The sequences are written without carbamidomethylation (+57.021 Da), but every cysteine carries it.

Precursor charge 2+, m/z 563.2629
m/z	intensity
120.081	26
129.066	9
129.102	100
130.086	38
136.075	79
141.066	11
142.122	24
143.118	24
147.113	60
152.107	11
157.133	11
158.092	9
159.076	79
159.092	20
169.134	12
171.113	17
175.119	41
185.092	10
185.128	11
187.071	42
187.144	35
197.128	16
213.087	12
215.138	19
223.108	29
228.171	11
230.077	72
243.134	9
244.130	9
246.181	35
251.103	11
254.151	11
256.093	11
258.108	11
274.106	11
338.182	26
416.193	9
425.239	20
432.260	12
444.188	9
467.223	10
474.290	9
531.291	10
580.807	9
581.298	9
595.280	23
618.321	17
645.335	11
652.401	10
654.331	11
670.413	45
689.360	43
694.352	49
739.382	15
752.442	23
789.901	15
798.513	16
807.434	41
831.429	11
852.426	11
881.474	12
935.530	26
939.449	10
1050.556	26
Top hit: DASYAADWVK
Probability: 99%
Lower-ranked matches: -
Modified residues: none
Chemical formula: C51H72N12O17
Error: -2.3 ppm
Bond coverage: 7 of 9
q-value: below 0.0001
Source protein: Two component transcriptional regulator, winged helix family (Tn6048) (mmfR, Q1LDD6)
Measured neutral mass: 1124.511 Da
Assignments: 129.102 [y1-H2O] | 130.086 [y1-NH3] | 136.075 [immonium Y] | 147.113 [y1] | 159.076 [a2] | 159.092 [immonium W] | 187.071 [b2] | 228.171 [y2-H2O] | 246.181 [y2] | 256.093 [b3-H2O] | 258.108 [int AAD] | 274.106 [b3] | 432.260 [y3] | 444.188 [int AADW] | 618.321 [y5] | 689.360 [y6] | 852.426 [y7] | 939.449 [y8]

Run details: The sample under study is from Cupriavidus metallidurans CH34. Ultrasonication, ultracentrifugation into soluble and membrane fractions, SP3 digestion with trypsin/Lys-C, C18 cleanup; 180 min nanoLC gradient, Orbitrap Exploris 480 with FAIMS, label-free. The sample: medium: Tris-buffered mineral salt medium with sodium gluconate. Proteins were digested with trypsin. Instrument and fragmentation method: Orbitrap Exploris 480, HCD.